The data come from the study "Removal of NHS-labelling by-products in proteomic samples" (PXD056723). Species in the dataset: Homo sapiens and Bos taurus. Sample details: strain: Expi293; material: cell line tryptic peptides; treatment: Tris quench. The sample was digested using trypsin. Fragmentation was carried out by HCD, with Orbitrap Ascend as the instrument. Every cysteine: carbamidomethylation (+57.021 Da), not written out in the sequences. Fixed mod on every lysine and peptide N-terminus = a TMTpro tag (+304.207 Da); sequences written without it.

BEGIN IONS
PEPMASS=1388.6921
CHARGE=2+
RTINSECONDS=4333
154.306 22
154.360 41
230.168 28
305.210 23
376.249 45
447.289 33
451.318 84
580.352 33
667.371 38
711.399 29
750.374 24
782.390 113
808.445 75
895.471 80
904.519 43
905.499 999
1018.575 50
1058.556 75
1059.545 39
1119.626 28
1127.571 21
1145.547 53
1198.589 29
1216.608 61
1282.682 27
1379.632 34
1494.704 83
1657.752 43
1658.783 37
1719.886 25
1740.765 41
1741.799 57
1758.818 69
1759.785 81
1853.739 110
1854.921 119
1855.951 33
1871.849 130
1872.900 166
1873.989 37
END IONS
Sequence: AAGYDLYSAYDYTIPPMEK 99%
Modifications: only the fixed ones | Formula: C116[13C]14H192N22[15N]4O38S | Theoretical neutral mass: 2775.3963 Da | Mass error: -9.6 ppm | Share of listed intensity explained: 72% | Bond coverage: 16 of 18 | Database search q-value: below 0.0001 | Protein: Deoxyuridine 5'-triphosphate nucleotidohydrolase, mitochondrial (DUT, P33316) | Organism: Homo sapiens | Neutral mass: 2775.370 Da
Peak labels: 905.499 = y5 | 1871.849 = b14 | 782.390 = b5 | 451.318 = y1 | 1494.704 = b11 | 895.471 = b6 | 808.445 = y4 | 1058.556 = b7 | 1758.818 = b13 | 1216.608 = b9 | 1145.547 = b8 | 1018.575 = y6 | 376.249 = b1 | 1657.752 = b12 | 1740.765 = b13-H2O | 667.371 = b4 | 580.352 = y2 | 447.289 = b2 | 711.399 = y3 | 1198.589 = b9-H2O | 1119.626 = y7 | 1282.682 = y8 | 305.210 = whole tag | 1127.571 = b8-H2O